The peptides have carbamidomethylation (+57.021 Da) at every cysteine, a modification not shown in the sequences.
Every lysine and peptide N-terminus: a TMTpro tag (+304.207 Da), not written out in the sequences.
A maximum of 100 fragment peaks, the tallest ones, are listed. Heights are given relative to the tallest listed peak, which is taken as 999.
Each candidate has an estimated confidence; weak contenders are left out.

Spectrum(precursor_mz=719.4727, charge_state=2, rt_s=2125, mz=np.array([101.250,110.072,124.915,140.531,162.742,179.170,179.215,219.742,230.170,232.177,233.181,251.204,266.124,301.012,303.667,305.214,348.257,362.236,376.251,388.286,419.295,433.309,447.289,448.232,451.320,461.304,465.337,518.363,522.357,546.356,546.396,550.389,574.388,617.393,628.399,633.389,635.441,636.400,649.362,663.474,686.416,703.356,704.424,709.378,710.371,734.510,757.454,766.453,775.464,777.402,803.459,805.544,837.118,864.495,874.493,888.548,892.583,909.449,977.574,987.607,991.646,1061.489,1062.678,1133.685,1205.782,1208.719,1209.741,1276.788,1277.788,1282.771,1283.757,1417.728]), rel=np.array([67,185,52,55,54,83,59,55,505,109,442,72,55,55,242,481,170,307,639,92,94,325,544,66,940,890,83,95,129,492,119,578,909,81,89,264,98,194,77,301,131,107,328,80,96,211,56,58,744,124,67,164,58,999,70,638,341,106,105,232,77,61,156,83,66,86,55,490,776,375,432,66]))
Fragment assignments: 451.320 y1; 550.389 y2; 663.474 y3; 734.510 y4; 805.544 y5; 892.583 y6; 991.646 y7; 1062.678 y8; 376.251 b1; 447.289 b2; 546.356 b3; 633.389 b4; 704.424 b5; 775.464 b6; 888.548 b7; 987.607 b8; 433.309 y1-18; 686.416 b5-18; 757.454 b6-18; 348.257 a1; 419.295 a2; 518.363 a3; 305.214 cleaved tag
Call: AAVSAAIVK
Posterior probability: 90%
Mods: only the fixed ones
Formula: C53[13C]14H118N12[15N]4O17
Monoisotopic mass: 1436.9212 Da
Error: +6.7 ppm
Intensity explained: 46%
Bond coverage: 8 of 8
Species: Homo sapiens
Observed mass: 1436.931 Da
Specificity: one end was not made by the enzyme

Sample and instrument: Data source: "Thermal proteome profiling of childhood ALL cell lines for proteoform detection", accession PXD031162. The sample under study is from Homo sapiens. Sample conditions: material: cells; health: childhood B cell precursor acute lymphoblastic leukemia; extract: soluble protein after heat treatment; fraction: 56. For digestion, trypsin was used. Recorded with HCD fragmentation (instrument: Q Exactive HF).